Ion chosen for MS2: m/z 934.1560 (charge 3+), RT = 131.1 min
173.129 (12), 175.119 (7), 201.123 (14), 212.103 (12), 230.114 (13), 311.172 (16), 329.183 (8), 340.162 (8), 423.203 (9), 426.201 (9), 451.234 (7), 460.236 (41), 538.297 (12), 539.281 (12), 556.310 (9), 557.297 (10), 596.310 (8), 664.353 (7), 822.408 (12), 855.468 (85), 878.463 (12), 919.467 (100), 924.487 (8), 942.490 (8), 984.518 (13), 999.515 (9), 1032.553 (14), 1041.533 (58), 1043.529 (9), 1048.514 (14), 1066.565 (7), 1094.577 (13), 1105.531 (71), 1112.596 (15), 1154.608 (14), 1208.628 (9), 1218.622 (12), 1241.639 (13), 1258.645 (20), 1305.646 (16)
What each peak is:
y1+: 175.119
y3+: 423.203
y3++: 212.103
y5+: 664.353
y7+: 822.408
y8+: 919.467
y8++: 460.236
y9+: 1048.514
y10+: 1105.531
y11+: 1218.622
y12+: 1305.646
y21++: 1094.577
b3+: 230.114
b4+: 329.183
b6+: 556.310
b10+: 942.490
b11+: 999.515
b12+: 1112.596
y8-CH4SO+: 855.468
y8-H2O++: 451.234
y9-CH4SO+: 984.518
y10-CH4SO+: 1041.533
b4-H2O+: 311.172
b5-NH3+: 426.201
b6-H2O+: 538.297
b6-NH3+: 539.281
b7-NH3+: 596.310
b10-H2O+: 924.487
internal TV-CO: 173.129
internal TV: 201.123
Leading candidate: GATVNLGETVGIIAAQSIGEPGTQLTM(ox)R (confidence 99%)
Modified residues: oxidation on M27
Chemical formula: C118H202N34O42S
Calculated monoisotopic mass: 2799.4437 Da
Explained intensity: 84%
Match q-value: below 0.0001
Taxon: Bdellovibrio bacteriovorus
Residues the ladder does not order: G1-T3, N5-L6, E8-V10, I13-Q16, G22-T23, Q24-L25, T26-M27

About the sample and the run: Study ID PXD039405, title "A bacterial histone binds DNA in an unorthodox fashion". Conditions of this sample: organism: Bdellovibrio bacteriovorus; material: cells; extract: whole cell extract; method: Q Exactive, HCD, 120 min gradient. Digest: trypsin. The peptide ions were fragmented by HCD.